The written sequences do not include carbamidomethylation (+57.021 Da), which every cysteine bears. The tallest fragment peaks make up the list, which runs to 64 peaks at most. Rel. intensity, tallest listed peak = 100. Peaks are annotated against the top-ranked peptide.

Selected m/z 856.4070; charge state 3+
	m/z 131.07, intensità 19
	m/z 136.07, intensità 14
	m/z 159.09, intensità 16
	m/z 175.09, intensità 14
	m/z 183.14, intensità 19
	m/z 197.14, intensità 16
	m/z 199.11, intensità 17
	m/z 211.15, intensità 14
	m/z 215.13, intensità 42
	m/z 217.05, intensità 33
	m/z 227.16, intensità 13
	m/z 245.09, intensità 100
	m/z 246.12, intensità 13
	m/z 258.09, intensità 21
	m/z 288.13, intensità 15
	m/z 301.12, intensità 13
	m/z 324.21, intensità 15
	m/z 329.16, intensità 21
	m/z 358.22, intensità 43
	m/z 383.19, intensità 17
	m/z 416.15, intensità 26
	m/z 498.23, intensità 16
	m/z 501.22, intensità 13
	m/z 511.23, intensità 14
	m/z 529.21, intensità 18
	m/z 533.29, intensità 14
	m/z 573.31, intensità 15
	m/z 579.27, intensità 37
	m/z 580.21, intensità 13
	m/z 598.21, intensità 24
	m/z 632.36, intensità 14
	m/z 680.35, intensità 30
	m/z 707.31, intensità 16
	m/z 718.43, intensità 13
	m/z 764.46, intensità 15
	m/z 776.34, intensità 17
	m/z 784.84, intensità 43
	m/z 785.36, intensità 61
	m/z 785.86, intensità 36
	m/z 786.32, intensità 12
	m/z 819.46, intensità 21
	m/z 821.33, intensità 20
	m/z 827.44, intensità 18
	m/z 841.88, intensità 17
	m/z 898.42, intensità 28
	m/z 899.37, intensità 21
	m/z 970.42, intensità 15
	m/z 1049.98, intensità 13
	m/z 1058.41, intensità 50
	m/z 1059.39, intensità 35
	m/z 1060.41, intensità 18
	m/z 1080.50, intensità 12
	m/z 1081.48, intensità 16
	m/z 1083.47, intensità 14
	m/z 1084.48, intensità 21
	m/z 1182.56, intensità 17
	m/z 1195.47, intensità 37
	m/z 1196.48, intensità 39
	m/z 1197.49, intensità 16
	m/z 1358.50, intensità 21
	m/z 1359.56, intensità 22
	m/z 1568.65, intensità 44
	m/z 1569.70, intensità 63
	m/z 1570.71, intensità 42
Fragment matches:
175.09: y1 +R
579.27: y4 +PCF
680.35: y5 +T
827.44: y6 +F
898.42: y7 +A
1058.41: y8 +C
1195.47: y9 +H
1358.50: y10 +Y
1568.65: y12 +PI
784.84: y12++
841.88: y13++ +L
970.42: y15++ +EQ
245.09: b2 +DE
358.22: b3 +I
217.05: a2
598.21: y9++ or y14-H2O+++
136.07: imm. Y
580.21: y4 isotope
1059.39: y8 isotope
1359.56: y10 isotope
Possible peptides:
  DEILSAEQLPIYHCAFTPCFR: secure
PTMs: only the fixed ones | Chemical formula: C115H171N29O34S2 | Precursor error: +0.3 ppm | Backbone bonds with an ion: 13 of 20 | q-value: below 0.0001 | Species: Trichodesmium erythraeum | Neutral mass: 2566.199 Da | Order not fixed by the main ion series: D1-E2, L4-A6, E7-Q8, P10-I11, P18-F20

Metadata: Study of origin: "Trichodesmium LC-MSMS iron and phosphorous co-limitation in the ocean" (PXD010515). The sample comes from Trichodesmium erythraeum IMS101. Digestion of the proteins employed trypsin. Instrument: Orbitrap Fusion. The fragment scans are low resolution (about ±0.5 m/z).